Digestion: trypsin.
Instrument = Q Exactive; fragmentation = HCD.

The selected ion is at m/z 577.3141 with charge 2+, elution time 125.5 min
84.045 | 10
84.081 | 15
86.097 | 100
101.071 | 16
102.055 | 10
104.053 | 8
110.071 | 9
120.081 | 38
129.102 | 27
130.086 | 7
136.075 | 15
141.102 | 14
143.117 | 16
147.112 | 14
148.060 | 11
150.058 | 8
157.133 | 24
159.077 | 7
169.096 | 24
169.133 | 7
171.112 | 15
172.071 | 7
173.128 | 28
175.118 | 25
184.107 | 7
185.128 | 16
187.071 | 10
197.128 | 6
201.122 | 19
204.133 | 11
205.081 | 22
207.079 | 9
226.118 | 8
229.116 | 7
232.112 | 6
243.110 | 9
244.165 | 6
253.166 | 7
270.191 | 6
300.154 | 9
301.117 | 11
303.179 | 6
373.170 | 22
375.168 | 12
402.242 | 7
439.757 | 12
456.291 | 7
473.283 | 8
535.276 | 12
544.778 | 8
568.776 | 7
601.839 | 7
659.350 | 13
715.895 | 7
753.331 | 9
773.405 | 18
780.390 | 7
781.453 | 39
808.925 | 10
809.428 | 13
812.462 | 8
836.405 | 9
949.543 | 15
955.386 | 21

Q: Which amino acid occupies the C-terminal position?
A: Glutamate (E).

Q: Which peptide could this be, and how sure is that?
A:
1) LRPSVLDPAGE, 0.99

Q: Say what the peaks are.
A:
* 148.060 = y1
* 205.081 = y2
* 373.170 = y4
* 270.191 = b2
* 781.453 = b7
* 439.757 = b8^2
* 949.543 = b9
* 187.071 = y2-18
* 253.166 = b2-17
* 226.118 = int(PAG)
* 84.045 = immonium E-18
* 86.097 = immonium L/I
* 102.055 = immonium E

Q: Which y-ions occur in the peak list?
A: y1, y2 and y4.

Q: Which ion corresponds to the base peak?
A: The ion at m/z 86.097 is immonium L/I, corresponding to the immonium ion of leucine or isoleucine.

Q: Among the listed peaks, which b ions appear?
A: b2, b7, b8 and b9.